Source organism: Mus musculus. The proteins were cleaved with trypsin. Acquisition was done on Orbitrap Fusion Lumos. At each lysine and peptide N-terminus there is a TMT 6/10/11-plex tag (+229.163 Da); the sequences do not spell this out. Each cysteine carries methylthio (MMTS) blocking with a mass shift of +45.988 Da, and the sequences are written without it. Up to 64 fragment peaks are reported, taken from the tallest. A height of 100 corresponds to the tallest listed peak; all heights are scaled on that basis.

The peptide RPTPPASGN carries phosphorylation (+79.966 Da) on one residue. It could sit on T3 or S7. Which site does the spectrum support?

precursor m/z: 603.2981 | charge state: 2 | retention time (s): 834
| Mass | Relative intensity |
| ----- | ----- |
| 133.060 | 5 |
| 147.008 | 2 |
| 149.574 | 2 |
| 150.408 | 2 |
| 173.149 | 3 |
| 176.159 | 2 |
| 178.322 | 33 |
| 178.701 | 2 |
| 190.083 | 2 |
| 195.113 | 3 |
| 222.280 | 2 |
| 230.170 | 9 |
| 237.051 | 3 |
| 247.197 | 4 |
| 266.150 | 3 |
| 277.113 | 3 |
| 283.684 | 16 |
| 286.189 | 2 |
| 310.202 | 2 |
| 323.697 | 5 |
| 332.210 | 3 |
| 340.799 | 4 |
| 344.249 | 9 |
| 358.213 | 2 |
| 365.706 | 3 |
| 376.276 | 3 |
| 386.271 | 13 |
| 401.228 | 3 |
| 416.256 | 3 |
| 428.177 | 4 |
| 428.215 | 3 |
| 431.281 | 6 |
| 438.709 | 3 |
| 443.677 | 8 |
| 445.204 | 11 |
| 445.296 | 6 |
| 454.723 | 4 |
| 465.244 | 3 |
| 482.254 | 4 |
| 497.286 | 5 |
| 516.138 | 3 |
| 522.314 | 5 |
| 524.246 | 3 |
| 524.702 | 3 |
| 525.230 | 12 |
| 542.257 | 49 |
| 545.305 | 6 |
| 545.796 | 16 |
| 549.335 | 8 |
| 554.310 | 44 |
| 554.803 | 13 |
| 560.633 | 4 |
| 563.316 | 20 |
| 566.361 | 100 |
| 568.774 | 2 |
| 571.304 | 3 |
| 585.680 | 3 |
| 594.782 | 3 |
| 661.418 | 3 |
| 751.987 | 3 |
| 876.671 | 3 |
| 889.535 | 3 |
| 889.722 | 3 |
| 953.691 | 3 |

The modification sits at T3, so the peptide is RPT[+79.9663]PPASGN. A modification at T3 accounts for y3+ at 277.113, y5+ at 445.204 and y6+ at 542.257, whereas one at S7 does not.

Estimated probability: 0.99
Peak labels:
ion	m/z
y1+	133.06
y2+	190.08
internal-PP	195.11
whole tag	230.17
internal-PPA	266.15
y3+	277.11
b4-H3PO4++	332.21
b1+	386.27
b6-H3PO4++	416.26
y5-NH3+	428.18
y5+	445.20
b6++	465.24
y6-H2O+	524.25
y6-NH3+	525.23
y6+	542.26
prec-H3PO4++	554.31
b3-H3PO4+	566.36
prec-NH3++	594.78